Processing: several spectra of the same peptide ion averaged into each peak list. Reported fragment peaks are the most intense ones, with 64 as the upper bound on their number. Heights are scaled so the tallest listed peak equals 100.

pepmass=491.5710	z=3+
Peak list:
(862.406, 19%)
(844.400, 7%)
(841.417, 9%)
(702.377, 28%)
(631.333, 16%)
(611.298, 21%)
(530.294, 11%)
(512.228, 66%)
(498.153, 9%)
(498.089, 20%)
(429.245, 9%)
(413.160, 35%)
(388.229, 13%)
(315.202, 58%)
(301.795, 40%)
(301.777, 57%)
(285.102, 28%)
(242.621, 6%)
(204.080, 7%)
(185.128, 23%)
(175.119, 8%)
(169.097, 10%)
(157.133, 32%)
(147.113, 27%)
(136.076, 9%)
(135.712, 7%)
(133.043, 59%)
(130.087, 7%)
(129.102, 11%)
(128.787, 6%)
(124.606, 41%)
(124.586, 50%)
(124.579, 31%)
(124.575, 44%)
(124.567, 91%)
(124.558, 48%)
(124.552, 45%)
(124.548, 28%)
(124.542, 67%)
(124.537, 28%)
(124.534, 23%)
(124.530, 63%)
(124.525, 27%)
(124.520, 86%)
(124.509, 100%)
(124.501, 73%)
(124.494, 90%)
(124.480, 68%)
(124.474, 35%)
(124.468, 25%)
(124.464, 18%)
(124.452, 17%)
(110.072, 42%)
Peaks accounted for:
110.072 → imm(H)
129.102 → y1-H2O
130.087 → y1-NH3
133.043 → imm(C(cam))
147.113 → y1
285.102 → b2
315.202 → y3
413.160 → b3
429.245 → y4
512.228 → b4
530.294 → y5
611.298 → b5
702.377 → y7
844.400 → y8-H2O
862.406 → y8
Rank 1: M(ox)HQVVC(cam)ATTNPAK
ID confidence: firm
Also possible: none close
Molecular formula: C60H101N19O20S2
Monoisotopic mass: 1471.6912 Da
Share of listed intensity explained: 24%
From protein: Inosine/xanthosine triphosphatase (yjjX, P39411)
Organism: Escherichia coli
Residues the ladder does not order: M1-H2, A7-T8, P11-A12

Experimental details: Sampled organism(s): Escherichia coli. Fragmentation method: HCD.